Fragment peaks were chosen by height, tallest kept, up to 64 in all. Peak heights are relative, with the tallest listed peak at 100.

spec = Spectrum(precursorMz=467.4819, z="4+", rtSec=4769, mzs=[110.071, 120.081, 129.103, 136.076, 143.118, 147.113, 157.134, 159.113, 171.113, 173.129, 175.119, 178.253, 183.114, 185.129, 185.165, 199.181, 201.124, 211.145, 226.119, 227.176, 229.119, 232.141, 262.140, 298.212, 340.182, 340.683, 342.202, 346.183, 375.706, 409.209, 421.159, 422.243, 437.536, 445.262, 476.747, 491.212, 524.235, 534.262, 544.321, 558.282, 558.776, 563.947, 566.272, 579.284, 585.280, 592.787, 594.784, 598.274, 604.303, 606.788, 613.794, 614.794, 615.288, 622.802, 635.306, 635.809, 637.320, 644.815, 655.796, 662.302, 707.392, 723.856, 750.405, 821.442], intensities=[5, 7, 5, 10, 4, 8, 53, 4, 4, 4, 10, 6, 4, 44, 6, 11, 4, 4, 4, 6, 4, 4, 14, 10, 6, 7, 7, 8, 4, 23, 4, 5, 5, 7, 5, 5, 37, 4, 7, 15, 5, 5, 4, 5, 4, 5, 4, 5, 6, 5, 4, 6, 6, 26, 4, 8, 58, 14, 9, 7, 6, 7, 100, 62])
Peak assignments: y1 +R at 175.119, y2 +G at 232.141, y3 +N at 346.183, y5 +VV at 544.321, y12++ at 655.796, b2 +LG at 171.113, a2 at 143.118
Leading candidate: LGSVSIPM[Oxidation]DVAAQVVNGR + a calcium ion in place of two protons (+37.947 Da) (site open)
Assignment confidence: 35%
Close rivals: none in contention
Observed mass: 1865.898 Da

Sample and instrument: The origin of the sample is Moorella thermoacetica ATCC 39073. Experimental condition: strain: ATCC 39073. Enzymatic digestion was performed using trypsin. The spectra come from Orbitrap Fusion Lumos, and fragmentation was by HCD.